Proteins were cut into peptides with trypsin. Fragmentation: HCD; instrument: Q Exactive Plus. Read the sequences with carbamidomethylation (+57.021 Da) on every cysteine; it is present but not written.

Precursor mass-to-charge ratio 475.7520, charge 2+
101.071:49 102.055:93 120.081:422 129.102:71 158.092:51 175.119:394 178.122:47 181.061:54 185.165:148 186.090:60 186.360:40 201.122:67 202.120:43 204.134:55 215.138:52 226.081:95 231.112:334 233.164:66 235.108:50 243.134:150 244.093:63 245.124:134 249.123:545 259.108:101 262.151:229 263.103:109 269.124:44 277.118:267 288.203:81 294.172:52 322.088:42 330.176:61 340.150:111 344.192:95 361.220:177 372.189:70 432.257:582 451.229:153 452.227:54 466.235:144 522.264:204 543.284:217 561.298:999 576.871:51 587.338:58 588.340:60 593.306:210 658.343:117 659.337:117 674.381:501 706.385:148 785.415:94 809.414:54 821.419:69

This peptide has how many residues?
8 residues in total.

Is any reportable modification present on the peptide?
The answer is no.

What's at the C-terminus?
R, that is, arginine.

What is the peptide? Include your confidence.
* EFIEAVSR	confident

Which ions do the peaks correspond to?
- 175.119: y1
- 262.151: y2
- 361.220: y3
- 432.257: y4
- 561.298: y5
- 674.381: y6
- 277.118: b2
- 158.092: y1-NH3
- 245.124: y2-NH3
- 344.192: y3-NH3
- 543.284: y5-H2O
- 259.108: b2-H2O
- 372.189: b3-H2O
- 102.055: a1
- 249.123: a2
- 215.138: IE-CO internal
- 243.134: IE internal
- 120.081: F immonium
Likely interfering peptide: QDLAAFER, charge 2, m/z 475.24; its peaks: b2 244.093, y3 451.229, y4 522.264, y5 593.306, y6 706.385, y7 821.419